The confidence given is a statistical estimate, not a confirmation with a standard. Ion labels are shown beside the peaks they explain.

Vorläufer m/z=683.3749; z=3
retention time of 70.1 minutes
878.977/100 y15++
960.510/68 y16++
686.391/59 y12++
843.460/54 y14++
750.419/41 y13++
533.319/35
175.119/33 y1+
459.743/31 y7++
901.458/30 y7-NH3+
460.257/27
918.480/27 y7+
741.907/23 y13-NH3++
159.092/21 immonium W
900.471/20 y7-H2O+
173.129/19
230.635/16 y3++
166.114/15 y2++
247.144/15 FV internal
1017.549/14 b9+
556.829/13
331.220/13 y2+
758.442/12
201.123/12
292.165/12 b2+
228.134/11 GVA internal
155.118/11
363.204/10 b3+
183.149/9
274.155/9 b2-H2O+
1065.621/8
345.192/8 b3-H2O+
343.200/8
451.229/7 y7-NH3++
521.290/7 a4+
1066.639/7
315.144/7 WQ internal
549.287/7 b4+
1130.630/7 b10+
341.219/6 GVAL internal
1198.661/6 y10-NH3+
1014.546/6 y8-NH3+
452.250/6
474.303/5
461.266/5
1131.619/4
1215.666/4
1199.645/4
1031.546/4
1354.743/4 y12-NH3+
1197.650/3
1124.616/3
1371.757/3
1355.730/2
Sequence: KYAWQGVALLPFVDERR (confidence 0.99)
Explained intensity: 77%
Bond coverage: 10 of 16
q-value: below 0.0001
Neutral mass: 2047.103 Da
Stretches of unproven order: G6-L9, P11-D14

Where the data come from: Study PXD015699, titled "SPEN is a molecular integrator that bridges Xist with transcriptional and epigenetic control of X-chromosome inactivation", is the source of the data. Species of origin: Mus musculus. Sample details: material: nuclear extract; extract: GFP-trap immunoprecipitate. Cleaved with trypsin. Data were collected with HCD fragmentation on Q Exactive HF-X.